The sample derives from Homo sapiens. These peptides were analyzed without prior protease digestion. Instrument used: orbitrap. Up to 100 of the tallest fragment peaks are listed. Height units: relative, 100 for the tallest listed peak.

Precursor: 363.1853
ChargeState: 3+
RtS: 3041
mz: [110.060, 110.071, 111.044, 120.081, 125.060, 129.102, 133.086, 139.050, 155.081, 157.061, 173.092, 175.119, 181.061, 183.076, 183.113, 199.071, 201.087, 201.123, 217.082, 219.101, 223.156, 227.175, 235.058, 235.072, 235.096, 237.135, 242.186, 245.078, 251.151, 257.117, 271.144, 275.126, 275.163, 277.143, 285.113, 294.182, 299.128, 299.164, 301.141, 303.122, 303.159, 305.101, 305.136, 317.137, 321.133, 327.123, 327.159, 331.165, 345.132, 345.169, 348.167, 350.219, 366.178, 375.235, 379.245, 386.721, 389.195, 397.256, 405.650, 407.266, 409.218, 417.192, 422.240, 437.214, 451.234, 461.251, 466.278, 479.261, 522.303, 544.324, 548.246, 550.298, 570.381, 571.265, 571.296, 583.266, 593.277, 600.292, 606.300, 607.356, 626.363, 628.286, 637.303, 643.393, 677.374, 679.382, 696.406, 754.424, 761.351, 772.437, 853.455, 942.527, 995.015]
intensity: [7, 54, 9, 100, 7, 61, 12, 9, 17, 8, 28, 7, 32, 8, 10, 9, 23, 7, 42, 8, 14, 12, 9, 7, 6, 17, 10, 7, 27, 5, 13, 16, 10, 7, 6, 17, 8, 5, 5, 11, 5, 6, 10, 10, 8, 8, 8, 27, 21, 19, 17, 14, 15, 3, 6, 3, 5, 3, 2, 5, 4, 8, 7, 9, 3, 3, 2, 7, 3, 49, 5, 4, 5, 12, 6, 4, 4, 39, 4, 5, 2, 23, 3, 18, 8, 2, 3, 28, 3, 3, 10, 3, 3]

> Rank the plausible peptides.
DEAEVHLKF [0.99]

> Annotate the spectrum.
Imm-H = 110.071; Imm-F = 120.081; a2 = 217.082; b2 = 245.078; y2 = 294.182; int. EVH-H2O = 348.167; int. VHL = 350.219; int. EVH = 366.178; int. HLK = 379.245; y6++ = 386.721; y3 = 407.266; y7++ = 422.240; int. AEVH = 437.214; int. EVHL = 479.261; y4 = 544.324; y5-NH3 = 626.363; y5 = 643.393; y6-H2O = 754.424; y6 = 772.437